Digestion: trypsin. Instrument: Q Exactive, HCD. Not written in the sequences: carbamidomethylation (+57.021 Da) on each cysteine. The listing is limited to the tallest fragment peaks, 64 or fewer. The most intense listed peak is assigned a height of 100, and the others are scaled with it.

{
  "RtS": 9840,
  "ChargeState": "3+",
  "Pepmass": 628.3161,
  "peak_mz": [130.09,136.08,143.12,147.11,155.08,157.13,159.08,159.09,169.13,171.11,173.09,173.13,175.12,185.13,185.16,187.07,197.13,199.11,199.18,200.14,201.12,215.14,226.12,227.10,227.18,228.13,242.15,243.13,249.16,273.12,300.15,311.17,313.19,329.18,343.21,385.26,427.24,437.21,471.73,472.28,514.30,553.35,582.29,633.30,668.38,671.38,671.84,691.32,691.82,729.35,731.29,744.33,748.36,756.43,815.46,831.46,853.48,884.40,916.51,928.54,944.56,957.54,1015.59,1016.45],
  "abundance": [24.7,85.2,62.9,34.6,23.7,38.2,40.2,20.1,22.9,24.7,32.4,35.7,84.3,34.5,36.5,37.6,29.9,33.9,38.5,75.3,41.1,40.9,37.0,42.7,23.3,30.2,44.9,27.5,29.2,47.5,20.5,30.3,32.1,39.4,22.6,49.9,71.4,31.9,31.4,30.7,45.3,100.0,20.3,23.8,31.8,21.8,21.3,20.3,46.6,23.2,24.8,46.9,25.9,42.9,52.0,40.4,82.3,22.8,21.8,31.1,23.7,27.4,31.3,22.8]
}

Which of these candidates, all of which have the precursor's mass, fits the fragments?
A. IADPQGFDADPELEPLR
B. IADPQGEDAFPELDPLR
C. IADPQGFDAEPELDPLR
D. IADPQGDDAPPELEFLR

Best fit: A
The number of matched b and y ions is 10 for A, 5 for B, 6 for C and 4 for D.

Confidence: 90%
Ion assignments: 157.13 a2, 175.12 y1, 185.13 b2, 300.15 b3, 385.26 y3, 427.24 y7^2, 514.30 y4, 582.29 b6, 729.35 b7, 756.43 y6, 853.48 y7